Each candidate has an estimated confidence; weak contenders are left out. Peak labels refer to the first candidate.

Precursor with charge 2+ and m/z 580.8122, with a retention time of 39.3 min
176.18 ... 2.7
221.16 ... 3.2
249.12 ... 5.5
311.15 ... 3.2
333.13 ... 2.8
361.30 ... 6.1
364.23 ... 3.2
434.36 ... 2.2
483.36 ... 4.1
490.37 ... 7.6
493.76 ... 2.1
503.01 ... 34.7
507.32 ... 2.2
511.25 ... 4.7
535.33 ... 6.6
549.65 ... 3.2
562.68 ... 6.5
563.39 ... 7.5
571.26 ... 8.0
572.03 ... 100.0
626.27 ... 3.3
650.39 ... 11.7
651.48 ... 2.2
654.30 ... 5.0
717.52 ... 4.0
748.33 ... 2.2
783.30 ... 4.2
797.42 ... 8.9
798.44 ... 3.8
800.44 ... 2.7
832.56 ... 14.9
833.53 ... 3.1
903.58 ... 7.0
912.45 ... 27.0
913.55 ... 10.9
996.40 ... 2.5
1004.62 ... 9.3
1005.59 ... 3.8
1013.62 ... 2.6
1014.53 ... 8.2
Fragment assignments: y3+ at 361.30, y4+ at 490.37, y6+ at 717.52, y7+ at 832.56, y8+ at 903.58, y9+ at 1004.62, y9++ at 503.01, b8+ at 800.44, b10+ at 1014.53, b7-NH3+ at 654.30, p-H2O++ at 572.03, y7+ iso1 at 833.53, y9+ iso1 at 1005.59
Suggested sequence: GVTADNLETIK (very high, 99%)
Chemical formula: C49H85N13O19; Theoretical neutral mass: 1159.6085 Da; Intensity explained: 58%; Cleavages seen: 7 of 10; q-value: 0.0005; Protein match: Putative cell wall binding repeat-containing protein (SAMN02745229_04032, A0A1M6G673); Protein positions: 1178-1188; Organism: Butyrivibrio fibrisolvens

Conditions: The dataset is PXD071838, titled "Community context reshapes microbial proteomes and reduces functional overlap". Pellets sonicated, supernatant proteins enriched with StrataClean beads; SDS-PAGE lanes cut and in-gel digested (pairwise pellets: S-Trap plus basic pH RP fractionation). C18 nanoLC 100 min gradient, CID on LTQ Orbitrap, Orbitrap Velos Pro or Orbitrap Elite. Proteins were cut into peptides with trypsin. Dissociation method: CID. Low-resolution MS/MS; allow 0.5 m/z on fragment masses.